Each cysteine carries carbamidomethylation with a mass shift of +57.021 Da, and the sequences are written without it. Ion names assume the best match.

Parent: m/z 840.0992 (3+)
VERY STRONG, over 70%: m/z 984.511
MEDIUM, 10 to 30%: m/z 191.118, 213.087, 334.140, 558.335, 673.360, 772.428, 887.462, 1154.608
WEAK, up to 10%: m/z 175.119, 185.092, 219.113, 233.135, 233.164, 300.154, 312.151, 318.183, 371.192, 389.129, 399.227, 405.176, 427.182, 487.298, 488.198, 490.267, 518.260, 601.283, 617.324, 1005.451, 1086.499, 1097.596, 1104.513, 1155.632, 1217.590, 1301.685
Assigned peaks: y10 = 984.511 | y6 = 558.335 | internal PD = 213.087 | b3 = 334.140 | y8 = 772.428 | y7 = 673.360 | y12 = 1154.608 | y9 = 887.462 | a2 = 191.118 | b4 = 405.176 | b5 = 518.260 | b10 = 1005.451 | y1 = 175.119 | y13 = 1301.685 | b11 = 1104.513 | b2 = 219.113 | internal PD-CO = 185.092 | internal PDVD = 427.182 | a5 = 490.267 | internal LFG = 318.183 | b6 = 617.324 | internal DAL = 300.154 | y11 = 1097.596 | y5 = 487.298 | internal DSAD = 389.129 | b11-H2O = 1086.499 | b12 = 1217.590
Sequence: AFDALVDSADVLFGIPDVDAGALAR [0.99]
Elemental formula: C113H176N28O37
Theoretical neutral mass: 2517.2751 Da
Explained intensity: 93%
Cleavages seen: 17 of 24
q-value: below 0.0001
Measured neutral mass: 2517.276 Da
Stretches of unproven order: A1-F2, D7-D10, G21-A24

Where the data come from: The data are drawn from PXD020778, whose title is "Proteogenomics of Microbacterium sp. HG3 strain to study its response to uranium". Sample from Microbacterium sp. The sample: strain: HG3. Digestion was done with trypsin. Analysis was carried out on Q Exactive HF.